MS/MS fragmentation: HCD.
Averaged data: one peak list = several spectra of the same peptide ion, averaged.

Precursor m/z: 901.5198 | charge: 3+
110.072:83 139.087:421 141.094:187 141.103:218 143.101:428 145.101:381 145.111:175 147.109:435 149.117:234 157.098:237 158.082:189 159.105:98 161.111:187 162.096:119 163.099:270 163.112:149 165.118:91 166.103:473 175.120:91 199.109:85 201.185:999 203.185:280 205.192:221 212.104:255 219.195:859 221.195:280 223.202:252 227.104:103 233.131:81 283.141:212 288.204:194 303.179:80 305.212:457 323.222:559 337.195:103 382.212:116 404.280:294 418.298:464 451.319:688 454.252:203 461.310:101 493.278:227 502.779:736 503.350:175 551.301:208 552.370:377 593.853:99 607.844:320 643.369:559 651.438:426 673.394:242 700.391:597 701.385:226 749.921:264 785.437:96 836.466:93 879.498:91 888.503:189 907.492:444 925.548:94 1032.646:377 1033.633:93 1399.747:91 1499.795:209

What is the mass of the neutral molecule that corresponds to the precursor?
2701.538 Da, from (m/z − 1.00728) × 3.

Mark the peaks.
PNA internal (283.141), cleaved tag (305.212), b3^2 (337.195), PNAV internal (382.212), y1 (451.319), b5^2 (454.252), b1 (461.310), PPLAN internal (493.278), b6^2 (502.779), b7^2 (551.301), y2 (552.370), y9-18^2 (593.853), b8^2 (607.844), b9^2 (643.369), y3 (651.438), b3 (673.394), b10^2 (700.391), b11^2 (749.921), b12^2 (785.437), b4 (836.466), a5 (879.498), b5 (907.492), y16-17^2 (925.548), y7 (1032.646), y7+i (1033.633), b10 (1399.747)

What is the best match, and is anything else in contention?
[iTRAQ8plex]-RPDYAPPLANVATPNAVVTK[iTRAQ8plex]
Assignment confidence: almost certain

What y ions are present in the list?
y1, y2, y3 and y7.

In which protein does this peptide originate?
Ribosomal RNA small subunit methyltransferase J (rsmJ, P68567), residues 219 to 238.

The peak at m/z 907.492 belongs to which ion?
Peak m/z 907.492 -> b5: the first 5 residues (RPDYA), charge 1+.